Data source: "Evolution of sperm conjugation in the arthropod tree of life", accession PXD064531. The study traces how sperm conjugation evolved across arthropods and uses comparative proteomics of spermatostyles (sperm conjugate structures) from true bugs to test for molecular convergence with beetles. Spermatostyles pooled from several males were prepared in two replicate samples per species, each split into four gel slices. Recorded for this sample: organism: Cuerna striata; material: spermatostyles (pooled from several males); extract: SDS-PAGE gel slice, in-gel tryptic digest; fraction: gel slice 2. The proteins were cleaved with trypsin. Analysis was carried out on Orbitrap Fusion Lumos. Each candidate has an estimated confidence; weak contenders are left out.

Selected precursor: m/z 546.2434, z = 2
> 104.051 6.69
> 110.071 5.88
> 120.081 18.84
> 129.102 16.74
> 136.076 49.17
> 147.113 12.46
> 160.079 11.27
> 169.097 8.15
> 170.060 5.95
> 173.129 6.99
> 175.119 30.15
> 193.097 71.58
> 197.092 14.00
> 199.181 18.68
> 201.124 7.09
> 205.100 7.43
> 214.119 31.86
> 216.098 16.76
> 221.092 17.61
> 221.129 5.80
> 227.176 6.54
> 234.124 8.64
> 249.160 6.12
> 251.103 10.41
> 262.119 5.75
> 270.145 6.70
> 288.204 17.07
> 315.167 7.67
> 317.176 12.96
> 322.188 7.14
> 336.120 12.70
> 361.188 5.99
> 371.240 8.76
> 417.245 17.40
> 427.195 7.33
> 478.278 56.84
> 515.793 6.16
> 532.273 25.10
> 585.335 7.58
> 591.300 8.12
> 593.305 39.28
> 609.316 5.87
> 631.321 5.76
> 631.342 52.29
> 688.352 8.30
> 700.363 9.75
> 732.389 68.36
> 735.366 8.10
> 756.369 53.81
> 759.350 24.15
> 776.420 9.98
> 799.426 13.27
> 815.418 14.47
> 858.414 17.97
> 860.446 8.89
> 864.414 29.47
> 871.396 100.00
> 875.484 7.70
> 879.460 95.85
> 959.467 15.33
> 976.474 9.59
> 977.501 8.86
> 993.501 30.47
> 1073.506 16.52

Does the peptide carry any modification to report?
Yes, the peptide bears deamidation on N5.

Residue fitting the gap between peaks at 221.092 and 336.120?
The spacing of 115.028 matches aspartate (D), whose residue mass is 115.027.

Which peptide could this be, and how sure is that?
GYDYN[+0.9840]GVFR
Estimated probability: 99%
Other possibilities: n/a

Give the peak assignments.
120.08 [immonium F]; 136.08 [immonium Y]; 175.12 [y1]; 193.10 [a2]; 221.09 [b2]; 322.19 [y2]; 336.12 [b3]; 427.20 [y7-H2O 2+]; 478.28 [y4]; 593.31 [y5]; 756.37 [y6]; 871.40 [y7]

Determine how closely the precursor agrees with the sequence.
+0.2 ppm, based on a calculated m/z of 546.2433.

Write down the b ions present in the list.
b2 and b3.

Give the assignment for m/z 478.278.
That's y4 at m/z 478.278, in other words the last 4 residues (GVFR), charge 1+.